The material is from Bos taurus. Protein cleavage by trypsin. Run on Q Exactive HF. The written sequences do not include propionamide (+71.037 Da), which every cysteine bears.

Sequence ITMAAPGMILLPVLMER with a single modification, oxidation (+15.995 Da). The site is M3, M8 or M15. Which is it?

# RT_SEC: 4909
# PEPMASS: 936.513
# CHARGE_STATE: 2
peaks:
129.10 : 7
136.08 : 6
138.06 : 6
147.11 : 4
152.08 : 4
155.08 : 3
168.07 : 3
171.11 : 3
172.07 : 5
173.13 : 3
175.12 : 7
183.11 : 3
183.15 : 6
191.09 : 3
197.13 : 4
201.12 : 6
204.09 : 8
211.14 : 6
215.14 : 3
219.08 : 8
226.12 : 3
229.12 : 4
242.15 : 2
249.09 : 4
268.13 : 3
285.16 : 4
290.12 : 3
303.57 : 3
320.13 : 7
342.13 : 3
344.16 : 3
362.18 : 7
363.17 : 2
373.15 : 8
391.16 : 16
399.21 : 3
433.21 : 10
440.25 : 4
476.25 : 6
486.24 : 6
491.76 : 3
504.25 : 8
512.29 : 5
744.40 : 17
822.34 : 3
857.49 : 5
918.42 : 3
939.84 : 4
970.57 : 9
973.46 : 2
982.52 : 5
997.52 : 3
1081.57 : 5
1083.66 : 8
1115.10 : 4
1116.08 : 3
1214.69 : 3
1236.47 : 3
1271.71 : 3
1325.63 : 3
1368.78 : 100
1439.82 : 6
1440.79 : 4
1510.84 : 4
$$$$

ion(s): b4 at 433.21, b5 at 504.25 and y12 at 1368.78 | fits: M3 | does not fit: M8. M3 accounts for b4 at 433.21, y6 at 744.40 and y12 at 1368.78, which M15 cannot do. Answer: M3 (ITM(ox)AAPGMILLPVLMER).

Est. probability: 0.99
Fragment assignments: [(1368.78, "y12"), (744.40, "y6"), (391.16, "int(TM(ox)AA)"), (433.21, "b4"), (970.57, "y8"), (504.25, "b5"), (219.08, "int(M(ox)A)"), (1083.66, "y9"), (320.13, "int(TM(ox)A)"), (362.18, "b3"), (175.12, "y1"), (486.24, "b5-H2O"), (1439.82, "y13"), (476.25, "a5"), (183.15, "int(LP-CO)"), (211.14, "int(LP)"), (512.29, "int(PGMIL)"), (857.49, "y7"), (249.09, "int(TM(ox))"), (440.25, "b5-CH4SO"), (1510.84, "y14"), (197.13, "b2-H2O"), (226.12, "int(APG)"), (1271.71, "y11"), (290.12, "int(M(ox)AA)"), (997.52, "b10-H2O"), (1214.69, "y10"), (155.08, "int(PG)"), (344.16, "b3-H2O"), (215.14, "b2"), (191.09, "int(M(ox)A-CO)")]